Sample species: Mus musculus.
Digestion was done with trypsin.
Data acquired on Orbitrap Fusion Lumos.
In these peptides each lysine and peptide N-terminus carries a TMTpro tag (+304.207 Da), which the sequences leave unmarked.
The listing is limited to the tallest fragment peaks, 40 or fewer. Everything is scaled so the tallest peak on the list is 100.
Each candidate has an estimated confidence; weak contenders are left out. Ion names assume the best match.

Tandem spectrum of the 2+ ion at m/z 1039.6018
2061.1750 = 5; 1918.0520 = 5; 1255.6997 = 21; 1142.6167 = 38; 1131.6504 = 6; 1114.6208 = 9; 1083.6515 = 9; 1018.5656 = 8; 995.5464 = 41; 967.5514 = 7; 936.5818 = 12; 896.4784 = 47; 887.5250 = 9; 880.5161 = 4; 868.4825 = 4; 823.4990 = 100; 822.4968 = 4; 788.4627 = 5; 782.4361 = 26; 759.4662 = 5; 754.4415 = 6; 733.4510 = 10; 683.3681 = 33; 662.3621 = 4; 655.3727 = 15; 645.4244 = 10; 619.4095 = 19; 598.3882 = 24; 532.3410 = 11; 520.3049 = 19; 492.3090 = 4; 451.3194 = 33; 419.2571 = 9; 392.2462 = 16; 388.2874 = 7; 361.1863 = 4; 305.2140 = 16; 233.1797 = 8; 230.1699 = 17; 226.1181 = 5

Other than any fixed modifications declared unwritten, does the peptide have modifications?
No, nothing to report.

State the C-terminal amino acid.
K = lysine.

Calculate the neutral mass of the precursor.
Mass (neutral) 2077.189 Da, computed as (m/z − 1.00728) × 2.

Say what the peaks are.
451.32	y_1
598.39	y_2
823.50	y_4
936.58	y_5
1083.65	y_6
392.25	b_1
520.30	b_2
683.37	b_3
782.44	b_4
896.48	b_5
995.55	b_6
1142.62	b_7
1255.70	b_8
492.31	a_2
655.37	a_3
754.44	a_4
868.48	a_5
967.55	a_6
1114.62	a_7
226.12	int(PQ)
361.19	int(NVF)
305.21	tag ion

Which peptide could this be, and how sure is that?
1. SQYVNVFLPQFK	very high

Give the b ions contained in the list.
b1, b2, b3, b4, b5, b6, b7 and b8.

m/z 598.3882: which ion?
m/z 598.3882 represents y_2, namely the last 2 residues (FK), charge 1+.